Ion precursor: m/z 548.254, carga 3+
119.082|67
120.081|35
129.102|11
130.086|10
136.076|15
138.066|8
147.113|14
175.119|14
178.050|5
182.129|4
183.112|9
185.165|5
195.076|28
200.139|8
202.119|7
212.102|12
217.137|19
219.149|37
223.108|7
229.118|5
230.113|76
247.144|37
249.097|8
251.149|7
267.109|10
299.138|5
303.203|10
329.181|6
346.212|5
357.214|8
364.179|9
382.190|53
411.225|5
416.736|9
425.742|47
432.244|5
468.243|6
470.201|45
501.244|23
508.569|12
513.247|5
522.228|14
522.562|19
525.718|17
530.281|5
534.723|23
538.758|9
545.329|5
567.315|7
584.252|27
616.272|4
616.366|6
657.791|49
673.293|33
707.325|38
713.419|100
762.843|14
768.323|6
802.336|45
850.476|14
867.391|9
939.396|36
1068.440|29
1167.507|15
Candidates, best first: {"TQVFVEHEGDYYR": 0.99}
Bond coverage: 10 of 12; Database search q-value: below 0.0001; From protein: Deoxyguanosinetriphosphate triphosphohydrolase-like protein (Pden_0927, A1B0J4); Observed mass: 1641.740 Da; Order not fixed by the main ion series: T1-Q2
Peak annotations: 120.081: immonium F; 136.076: immonium Y; 175.119: y1+; 202.119: a2+; 212.102: b2-H2O+; 219.149: int(VF-CO); 229.118: int(VE); 230.113: b2+; 247.144: int(VF); 249.097: int(EH-H2O); 267.109: int(EH); 329.181: b3+; 346.212: int(VFV); 470.201: y7++; 501.244: y3+; 513.247: int(FVEH); 525.718: y8-H2O++; 534.723: y8++; 584.252: y9++; 616.272: y4+; 657.791: y10++; 673.293: y5+; 707.325: y11++; 762.843: y12-NH3++; 802.336: y6+; 939.396: y7+; 1068.440: y8+; 1167.507: y9+
Probable co-eluting peptide: MLHPALEGVK/2 at m/z 547.80, with 147.113: y1+; 303.203: y3+; 382.190: b3+; 432.244: y4+; 545.329: y5+; 616.366: y6+; 713.419: y7+; 850.476: y8+

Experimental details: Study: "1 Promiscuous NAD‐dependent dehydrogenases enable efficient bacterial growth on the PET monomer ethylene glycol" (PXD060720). Species of origin: Paracoccus denitrificans SD1. Cell pellets lysed in detergent with heat and sonication, reduced (TCEP), alkylated (iodoacetamide), SP3 cleanup and tryptic digest, C18 desalting; nanoLC C18 reversed-phase, Orbitrap, data-independent acquisition. Conditions of this sample: material: cells. enzyme=trypsin. The instrument in this experiment was Orbitrap Exploris 480; ions were fragmented by HCD.